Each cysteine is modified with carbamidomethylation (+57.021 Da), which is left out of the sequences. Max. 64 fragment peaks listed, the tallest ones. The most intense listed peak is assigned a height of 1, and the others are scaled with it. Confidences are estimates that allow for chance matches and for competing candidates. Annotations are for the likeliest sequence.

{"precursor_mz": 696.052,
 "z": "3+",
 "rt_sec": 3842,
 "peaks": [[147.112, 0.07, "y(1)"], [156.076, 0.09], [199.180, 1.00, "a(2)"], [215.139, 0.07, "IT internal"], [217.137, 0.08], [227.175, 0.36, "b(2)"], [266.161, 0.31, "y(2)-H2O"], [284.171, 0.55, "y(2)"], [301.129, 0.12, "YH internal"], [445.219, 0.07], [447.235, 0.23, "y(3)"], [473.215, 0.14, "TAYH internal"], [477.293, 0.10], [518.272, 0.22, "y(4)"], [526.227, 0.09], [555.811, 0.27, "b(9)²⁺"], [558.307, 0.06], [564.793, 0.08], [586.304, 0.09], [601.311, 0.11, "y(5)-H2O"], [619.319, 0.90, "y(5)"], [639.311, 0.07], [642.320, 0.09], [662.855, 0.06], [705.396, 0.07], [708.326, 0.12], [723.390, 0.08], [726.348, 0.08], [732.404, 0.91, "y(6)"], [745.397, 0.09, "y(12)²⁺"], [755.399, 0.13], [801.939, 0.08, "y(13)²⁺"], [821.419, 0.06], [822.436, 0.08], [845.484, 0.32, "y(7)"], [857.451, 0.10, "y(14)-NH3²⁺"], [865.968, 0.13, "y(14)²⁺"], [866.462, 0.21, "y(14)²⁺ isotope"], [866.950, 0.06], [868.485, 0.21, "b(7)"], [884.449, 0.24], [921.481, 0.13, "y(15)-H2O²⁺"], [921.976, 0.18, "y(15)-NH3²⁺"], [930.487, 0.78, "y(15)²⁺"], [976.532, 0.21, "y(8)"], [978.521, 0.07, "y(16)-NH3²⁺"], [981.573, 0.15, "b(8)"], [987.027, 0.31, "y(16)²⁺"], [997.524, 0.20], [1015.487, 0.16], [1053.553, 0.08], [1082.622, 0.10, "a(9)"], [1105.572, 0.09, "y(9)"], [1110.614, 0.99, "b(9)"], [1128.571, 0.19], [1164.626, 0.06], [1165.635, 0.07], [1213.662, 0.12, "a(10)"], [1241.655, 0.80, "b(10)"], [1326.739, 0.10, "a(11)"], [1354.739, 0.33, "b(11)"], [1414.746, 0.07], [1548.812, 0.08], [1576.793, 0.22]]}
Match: LLEQIRDLEMLITAYHK - 99%
Molecular formula: C94H156N24O27S
Calculated mass: 2085.1292 Da
Matched intensity: 79%
Bonds covered: 15 of 16
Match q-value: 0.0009
Residues the ladder does not order: R6-D7

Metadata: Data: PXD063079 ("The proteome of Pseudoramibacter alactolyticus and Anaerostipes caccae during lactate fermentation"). Species listed for the study: Anaerostipes caccae and Pseudoramibacter alactolyticus. Digestion was done with trypsin. Instrument = Q Exactive; fragmentation = HCD.